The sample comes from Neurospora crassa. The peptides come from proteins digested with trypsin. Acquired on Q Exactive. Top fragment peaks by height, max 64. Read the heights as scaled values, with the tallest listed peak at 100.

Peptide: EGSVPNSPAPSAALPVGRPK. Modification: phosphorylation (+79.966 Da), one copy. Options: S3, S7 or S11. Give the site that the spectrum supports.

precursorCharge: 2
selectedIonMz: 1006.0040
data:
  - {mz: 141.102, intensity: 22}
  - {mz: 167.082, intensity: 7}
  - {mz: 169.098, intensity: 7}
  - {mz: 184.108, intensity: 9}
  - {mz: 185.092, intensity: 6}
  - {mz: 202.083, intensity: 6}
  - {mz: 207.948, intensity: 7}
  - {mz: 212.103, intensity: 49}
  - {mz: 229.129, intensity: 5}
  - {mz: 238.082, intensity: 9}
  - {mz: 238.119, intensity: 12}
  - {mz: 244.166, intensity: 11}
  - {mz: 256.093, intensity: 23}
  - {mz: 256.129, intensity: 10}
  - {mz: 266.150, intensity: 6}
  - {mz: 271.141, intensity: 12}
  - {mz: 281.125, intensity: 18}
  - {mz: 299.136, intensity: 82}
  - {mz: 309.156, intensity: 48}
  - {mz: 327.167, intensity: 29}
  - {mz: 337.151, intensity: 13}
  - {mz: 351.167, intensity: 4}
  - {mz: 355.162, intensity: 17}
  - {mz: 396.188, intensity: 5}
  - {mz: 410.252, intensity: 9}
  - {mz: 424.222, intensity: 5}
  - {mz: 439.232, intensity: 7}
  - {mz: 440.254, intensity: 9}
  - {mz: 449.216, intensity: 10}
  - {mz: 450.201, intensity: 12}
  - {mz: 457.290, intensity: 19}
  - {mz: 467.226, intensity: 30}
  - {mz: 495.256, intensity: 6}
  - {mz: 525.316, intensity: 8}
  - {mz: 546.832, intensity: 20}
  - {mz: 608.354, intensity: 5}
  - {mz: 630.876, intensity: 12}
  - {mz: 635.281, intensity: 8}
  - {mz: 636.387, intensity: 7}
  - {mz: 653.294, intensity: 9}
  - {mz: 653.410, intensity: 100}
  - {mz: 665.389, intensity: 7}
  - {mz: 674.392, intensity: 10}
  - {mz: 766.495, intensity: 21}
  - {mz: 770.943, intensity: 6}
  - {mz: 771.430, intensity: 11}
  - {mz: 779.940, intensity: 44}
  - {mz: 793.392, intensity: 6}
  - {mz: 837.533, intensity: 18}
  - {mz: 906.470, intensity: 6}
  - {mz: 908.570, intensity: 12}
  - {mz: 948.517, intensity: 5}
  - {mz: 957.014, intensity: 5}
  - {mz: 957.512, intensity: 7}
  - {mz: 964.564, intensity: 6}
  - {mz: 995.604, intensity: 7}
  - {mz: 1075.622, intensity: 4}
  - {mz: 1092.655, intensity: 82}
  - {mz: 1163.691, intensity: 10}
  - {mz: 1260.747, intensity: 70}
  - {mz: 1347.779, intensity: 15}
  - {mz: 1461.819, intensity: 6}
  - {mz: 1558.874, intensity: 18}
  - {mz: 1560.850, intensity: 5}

Assigned site S3: EGS(+79.97)VPNSPAPSAALPVGRPK. When tested against y16^2 at 779.940, y14 at 1347.779 and y16 at 1558.874, the placement at S3 holds and the placement at S7 does not. ion(s): y16^2 at 779.940, y11 at 1092.655 and y13 at 1260.747 | fits: S3 | does not fit: S11.

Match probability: 99%
Matched peaks: {"141.102": "internal-PA-28", "167.082": "internal-SP-18", "169.098": "internal-PA", "184.108": "internal-PN-28", "185.092": "internal-SP", "202.083": "internal-NS", "212.103": "internal-PN", "238.119": "internal-SPA-18", "244.166": "y2", "256.093": "b3-98", "256.129": "internal-SPA", "266.150": "internal-PAP", "281.125": "internal-PNS-18", "299.136": "internal-PNS", "327.167": "internal-APSA", "355.162": "b4-98", "396.188": "internal-PNSP", "410.252": "internal-PVGR", "424.222": "internal-PAPSA", "440.254": "internal-PSAAL", "457.290": "y4", "467.226": "internal-PNSPA", "495.256": "internal-PAPSAA", "546.832": "y11^2", "630.876": "y13^2", "636.387": "y6-17", "653.294": "b7-98", "653.410": "y6", "665.389": "y14-18^2", "674.392": "y14^2", "766.495": "y7", "771.430": "y16-17^2", "779.940": "y16^2", "837.533": "y8", "908.570": "y9", "957.014": "precursor-98^2", "957.512": "precursor-98^2 iso1", "995.604": "y10", "1075.622": "y11-17", "1092.655": "y11", "1163.691": "y12", "1260.747": "y13", "1347.779": "y14", "1461.819": "y15", "1558.874": "y16"}